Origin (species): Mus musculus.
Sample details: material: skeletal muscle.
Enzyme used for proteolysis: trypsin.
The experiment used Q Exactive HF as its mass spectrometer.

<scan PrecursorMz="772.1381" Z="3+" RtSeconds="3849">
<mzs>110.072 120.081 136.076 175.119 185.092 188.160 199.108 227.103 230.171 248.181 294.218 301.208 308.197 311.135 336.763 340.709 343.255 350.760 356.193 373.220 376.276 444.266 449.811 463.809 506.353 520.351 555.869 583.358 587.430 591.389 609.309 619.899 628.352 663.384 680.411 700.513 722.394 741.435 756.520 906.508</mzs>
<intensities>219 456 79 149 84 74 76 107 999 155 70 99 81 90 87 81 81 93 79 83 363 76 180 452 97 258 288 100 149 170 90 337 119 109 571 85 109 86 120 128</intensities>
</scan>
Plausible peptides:
1) [TMT6plex]-K[TMT6plex]LPELAAGVAPEPPLPTR [almost certain, 99%]
Monoisotopic mass: 2313.3826 Da
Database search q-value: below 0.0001
From protein: Ras-interacting protein 1 (Rasip1, Q3U0S6)
Position in protein: 120-137
Measured neutral mass: 2313.392 Da
Order not shown by the fragments: P3-E4, V9-A10, P11-E12, P14-L15, P16-T17
Peak assignments: 175.119 is y1 | 199.108 is internal PT | 227.103 is internal PE | 230.171 is intact tag | 294.218 is b1^2 | 308.197 is internal PPL | 340.709 is y6^2 | 350.760 is b2^2 | 356.193 is y3-17 | 373.220 is y3 | 463.809 is b4^2 | 520.351 is b5^2 | 555.869 is b6^2 | 583.358 is y5 | 587.430 is b1 | 591.389 is b7^2 | 619.899 is b8^2 | 663.384 is y6-17 | 680.411 is y6 | 700.513 is b2 | 906.508 is y8